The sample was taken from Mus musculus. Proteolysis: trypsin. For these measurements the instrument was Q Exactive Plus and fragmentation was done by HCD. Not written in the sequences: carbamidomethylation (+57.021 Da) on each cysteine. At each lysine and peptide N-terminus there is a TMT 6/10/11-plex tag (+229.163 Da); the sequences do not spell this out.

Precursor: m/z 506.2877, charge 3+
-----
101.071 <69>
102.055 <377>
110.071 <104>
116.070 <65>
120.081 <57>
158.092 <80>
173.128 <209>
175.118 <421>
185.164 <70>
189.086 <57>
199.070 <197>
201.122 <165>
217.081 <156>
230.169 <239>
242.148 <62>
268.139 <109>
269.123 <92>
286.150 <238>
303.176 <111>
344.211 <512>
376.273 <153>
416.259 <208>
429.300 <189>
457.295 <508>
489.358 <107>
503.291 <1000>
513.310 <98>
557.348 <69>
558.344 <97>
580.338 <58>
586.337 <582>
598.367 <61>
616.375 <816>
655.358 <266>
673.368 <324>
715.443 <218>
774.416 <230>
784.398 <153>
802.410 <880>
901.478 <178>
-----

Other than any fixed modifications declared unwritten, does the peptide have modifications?
Negative.

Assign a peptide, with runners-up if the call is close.
NLESEVLSLQR
Certainty: secure, 99%

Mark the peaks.
101.071 = imm(Q) | 102.055 = imm(E) | 158.092 = y1-NH3 | 173.128 = int LS-CO | 175.118 = y1 | 189.086 = int ES-CO | 199.070 = int ES-H2O | 201.122 = int LS | 217.081 = int ES | 230.169 = intact tag | 242.148 = int LQ | 286.150 = y2-NH3 | 303.176 = y2 | 344.211 = b1 | 416.259 = y3 | 429.300 = a2 | 457.295 = b2 | 503.291 = y4 | 558.344 = a3 | 586.337 = b3 | 598.367 = y5-H2O | 616.375 = y5 | 655.358 = b4-H2O | 673.368 = b4 | 715.443 = y6 | 774.416 = a5 | 784.398 = b5-H2O | 802.410 = b5 | 901.478 = b6

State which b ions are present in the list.
b1, b2, b3, b4, b5 and b6.

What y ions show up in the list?
y1, y2, y3, y4, y5 and y6.

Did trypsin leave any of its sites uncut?
None were missed.